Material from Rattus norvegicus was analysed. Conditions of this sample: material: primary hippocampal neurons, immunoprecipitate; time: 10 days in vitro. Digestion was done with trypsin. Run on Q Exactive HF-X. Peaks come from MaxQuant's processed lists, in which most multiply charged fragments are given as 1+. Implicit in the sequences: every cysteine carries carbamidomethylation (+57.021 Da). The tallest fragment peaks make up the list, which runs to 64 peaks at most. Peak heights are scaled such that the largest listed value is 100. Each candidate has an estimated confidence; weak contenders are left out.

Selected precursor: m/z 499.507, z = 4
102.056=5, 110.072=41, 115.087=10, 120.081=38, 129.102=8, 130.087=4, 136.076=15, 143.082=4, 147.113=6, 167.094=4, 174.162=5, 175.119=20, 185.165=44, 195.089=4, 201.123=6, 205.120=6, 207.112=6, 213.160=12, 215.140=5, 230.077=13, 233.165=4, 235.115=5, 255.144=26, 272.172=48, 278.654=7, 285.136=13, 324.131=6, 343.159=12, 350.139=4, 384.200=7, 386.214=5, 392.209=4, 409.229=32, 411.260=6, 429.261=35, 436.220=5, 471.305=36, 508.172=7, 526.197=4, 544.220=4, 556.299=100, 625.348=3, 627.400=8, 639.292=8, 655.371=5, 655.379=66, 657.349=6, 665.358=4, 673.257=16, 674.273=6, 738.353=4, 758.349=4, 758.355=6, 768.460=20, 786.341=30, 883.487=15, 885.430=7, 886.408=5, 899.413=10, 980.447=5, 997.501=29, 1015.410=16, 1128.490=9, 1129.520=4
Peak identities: y1 +R at 175.119; y2 +P at 272.172; y3 +H at 409.229; y3^2+ at 205.120; y4 +F at 556.299; y4^2+ at 278.654; y5 +V at 655.371; y6 +L at 768.460; y7 +D at 883.487; b2 +VL at 213.160; b7 at 738.353; y2-NH3 at 255.144; y3-NH3 at 392.209; a2 at 185.165; internal GH-CO at 167.094; internal GH at 195.089; internal ND at 230.077; internal FH at 285.136; internal EGH at 324.131; Imm-E at 102.056; Imm-H at 110.072; Imm-F at 120.081
Call: VLEGHSDFINDLVFHPR
Confidence: very high, 99%
Molecular formula: C91H135N25O26
Intensity explained: 51%
Bond coverage: 9 of 16
Protein: Nucleoporin 37 (Nup37, A0A8I6GDJ4)
Order not shown by the fragments: V1-L2, E3-D7, F8-N10